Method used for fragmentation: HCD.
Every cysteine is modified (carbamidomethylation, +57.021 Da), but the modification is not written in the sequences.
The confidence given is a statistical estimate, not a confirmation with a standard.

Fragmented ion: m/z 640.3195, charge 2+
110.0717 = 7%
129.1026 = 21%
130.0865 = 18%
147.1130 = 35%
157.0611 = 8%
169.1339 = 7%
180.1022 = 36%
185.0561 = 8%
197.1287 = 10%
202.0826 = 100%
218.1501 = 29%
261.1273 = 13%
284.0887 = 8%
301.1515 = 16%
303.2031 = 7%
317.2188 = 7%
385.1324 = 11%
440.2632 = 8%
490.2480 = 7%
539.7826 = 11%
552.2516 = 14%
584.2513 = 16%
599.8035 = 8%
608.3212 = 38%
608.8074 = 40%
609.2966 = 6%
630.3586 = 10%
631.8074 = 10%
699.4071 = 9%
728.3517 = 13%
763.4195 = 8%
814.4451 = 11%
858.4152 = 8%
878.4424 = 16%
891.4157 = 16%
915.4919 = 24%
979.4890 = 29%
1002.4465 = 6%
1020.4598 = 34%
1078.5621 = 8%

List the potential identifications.
SNVTDEM(ox)RIAK, very strong, 99%

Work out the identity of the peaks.
147.1130	y1
218.1501	y2
763.4195	y6
878.4424	y7
979.4890	y8
490.2480	y8 2+
1078.5621	y9
539.7826	y9 2+
202.0826	b2
301.1515	b3
129.1026	y1-H2O
130.0865	y1-NH3
814.4451	y7-CH4SO
915.4919	y8-CH4SO
185.0561	b2-NH3
608.3212	parent-CH4SO 2+
631.8074	parent-NH3 2+